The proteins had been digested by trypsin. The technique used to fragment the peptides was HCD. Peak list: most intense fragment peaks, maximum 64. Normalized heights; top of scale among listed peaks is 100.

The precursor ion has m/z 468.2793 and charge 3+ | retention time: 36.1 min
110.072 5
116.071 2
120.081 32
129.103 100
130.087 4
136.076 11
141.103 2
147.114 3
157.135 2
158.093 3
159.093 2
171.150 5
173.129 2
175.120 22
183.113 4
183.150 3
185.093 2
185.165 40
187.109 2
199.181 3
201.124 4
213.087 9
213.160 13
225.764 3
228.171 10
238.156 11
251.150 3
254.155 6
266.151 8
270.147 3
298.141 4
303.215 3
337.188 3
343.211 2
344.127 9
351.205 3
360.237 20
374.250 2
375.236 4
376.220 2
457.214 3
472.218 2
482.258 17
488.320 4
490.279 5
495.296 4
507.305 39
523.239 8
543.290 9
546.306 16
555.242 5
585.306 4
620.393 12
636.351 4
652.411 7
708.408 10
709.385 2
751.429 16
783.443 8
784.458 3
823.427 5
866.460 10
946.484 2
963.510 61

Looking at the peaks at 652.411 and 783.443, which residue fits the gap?
That is a gap of 131.032, so it matches methionine (M) (residue mass 131.040).

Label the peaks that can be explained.
m/z 175.12: y1 +R
m/z 303.22: y2 +K
m/z 360.24: y3 +G
m/z 507.31: y4 +F
m/z 254.16: y4++
m/z 620.39: y5 +L
m/z 751.43: y6 +M
m/z 376.22: y6++
m/z 866.46: y7 +D
m/z 963.51: y8 +P
m/z 482.26: y8++
m/z 546.31: y9++ +K
m/z 213.16: b2 +LV
m/z 652.41: b6
m/z 783.44: b7 +M
m/z 158.09: y1-NH3
m/z 343.21: y3-NH3
m/z 490.28: y4-NH3
m/z 946.48: y8-NH3
m/z 185.17: a2
m/z 185.09: int. PD-CO
m/z 213.09: int. PD
m/z 228.17: int. VK
m/z 344.13: int. PDM
m/z 457.21: int. PDML
m/z 120.08: immonium F

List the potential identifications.
LVVKPDMLFGKR (secure, 99%)
Likely co-fragmented peptide: LDGYLLSR, 2+, precursor 468.76. Ions: y3 375.24, y4 488.32, y6 708.41, y7 823.43